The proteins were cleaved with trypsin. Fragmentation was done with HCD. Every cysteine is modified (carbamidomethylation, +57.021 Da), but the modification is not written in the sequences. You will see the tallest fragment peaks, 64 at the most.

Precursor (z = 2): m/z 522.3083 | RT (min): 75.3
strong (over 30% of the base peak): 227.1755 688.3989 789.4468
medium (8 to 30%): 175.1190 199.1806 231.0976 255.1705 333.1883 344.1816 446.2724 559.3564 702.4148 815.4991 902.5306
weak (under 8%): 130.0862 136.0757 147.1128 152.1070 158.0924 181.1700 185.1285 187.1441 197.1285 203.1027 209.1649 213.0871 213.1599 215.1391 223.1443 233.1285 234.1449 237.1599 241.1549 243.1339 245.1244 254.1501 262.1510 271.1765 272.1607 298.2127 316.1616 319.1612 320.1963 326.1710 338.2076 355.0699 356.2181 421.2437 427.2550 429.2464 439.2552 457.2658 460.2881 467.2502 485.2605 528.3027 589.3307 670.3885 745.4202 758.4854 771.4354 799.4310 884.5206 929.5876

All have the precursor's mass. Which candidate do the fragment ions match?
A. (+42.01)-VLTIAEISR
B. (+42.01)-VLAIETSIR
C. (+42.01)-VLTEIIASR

C, namely (+42.01)-VLTEIIASR. Tally of matched b and y ions: 7 for A, 4 for B and 11 for C.

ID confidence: very high
Peaks accounted for: 158.0924 (y1-NH3+), 175.1190 (y1+), 185.1285 (int IA), 187.1441 (int LT-CO), 197.1285 (int LT-H2O), 203.1027 (int TE-CO), 213.0871 (int TE-H2O), 215.1391 (int LT), 227.1755 (a2+), 231.0976 (int TE), 237.1599 (b2-H2O+), 243.1339 (int EI), 245.1244 (y2-NH3+), 254.1501 (int IAS-H2O), 255.1705 (b2+), 262.1510 (y2+), 271.1765 (y5-H2O++), 272.1607 (int IAS), 298.2127 (int IIA), 316.1616 (y3-NH3+), 326.1710 (int LTE-H2O), 333.1883 (y3+), 338.2076 (b3-H2O+), 344.1816 (int LTE), 356.2181 (b3+), 427.2550 (int EIIA), 429.2464 (y4-NH3+), 446.2724 (y4+), 457.2658 (a4+), 467.2502 (b4-H2O+), 485.2605 (b4+), 559.3564 (y5+), 670.3885 (y6-H2O+), 688.3989 (y6+), 771.4354 (y7-H2O+), 789.4468 (y7+), 884.5206 (y8-H2O+), 902.5306 (y8+)